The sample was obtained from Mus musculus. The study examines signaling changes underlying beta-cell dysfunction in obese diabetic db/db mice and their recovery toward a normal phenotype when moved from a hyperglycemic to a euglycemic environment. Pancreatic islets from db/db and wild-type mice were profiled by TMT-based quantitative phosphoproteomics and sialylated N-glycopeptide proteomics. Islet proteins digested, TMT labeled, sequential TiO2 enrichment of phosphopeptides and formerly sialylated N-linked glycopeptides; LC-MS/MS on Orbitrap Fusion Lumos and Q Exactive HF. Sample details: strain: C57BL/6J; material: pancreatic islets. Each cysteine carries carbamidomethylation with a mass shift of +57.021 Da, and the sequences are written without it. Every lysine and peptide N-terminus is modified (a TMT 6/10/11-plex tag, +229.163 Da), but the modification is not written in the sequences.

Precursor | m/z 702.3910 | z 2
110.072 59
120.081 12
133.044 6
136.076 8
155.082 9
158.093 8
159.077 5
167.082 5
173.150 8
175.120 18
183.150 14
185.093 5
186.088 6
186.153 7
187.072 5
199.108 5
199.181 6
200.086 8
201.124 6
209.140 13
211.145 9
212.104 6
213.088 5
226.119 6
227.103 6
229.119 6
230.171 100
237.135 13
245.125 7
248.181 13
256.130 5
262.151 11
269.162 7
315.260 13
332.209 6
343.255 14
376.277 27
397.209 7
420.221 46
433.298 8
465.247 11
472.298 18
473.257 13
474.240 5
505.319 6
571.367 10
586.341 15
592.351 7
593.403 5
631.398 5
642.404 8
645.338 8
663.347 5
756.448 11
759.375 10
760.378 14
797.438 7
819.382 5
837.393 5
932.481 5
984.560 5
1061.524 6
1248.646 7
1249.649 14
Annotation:
m/z 175.120: y1 +R
m/z 262.151: y2 +S
m/z 420.221: y4 +GT
m/z 932.481: y9
m/z 1061.524: y10 +E
m/z 343.255: b1 +I
m/z 472.298: b2 +E
m/z 571.367: b3 +V
m/z 642.404: b4 +A
m/z 756.448: b5 +N
m/z 984.560: b7 +LN(+0.98)
m/z 158.093: y1-NH3
m/z 245.125: y2-NH3
m/z 315.260: a1
m/z 230.171: tag ion
Putative peptide: IEVANLN(+0.98)GTSR
Reliability: high, 99%
Also possible: none
Modifications: deamidation on N7
Theoretical neutral mass: 1402.7619 Da
Backbone bonds with an ion: 8 of 10
Source protein: Low-density lipoprotein receptor-related protein 5 (Lrp5, Q91VN0)
Species: Mus musculus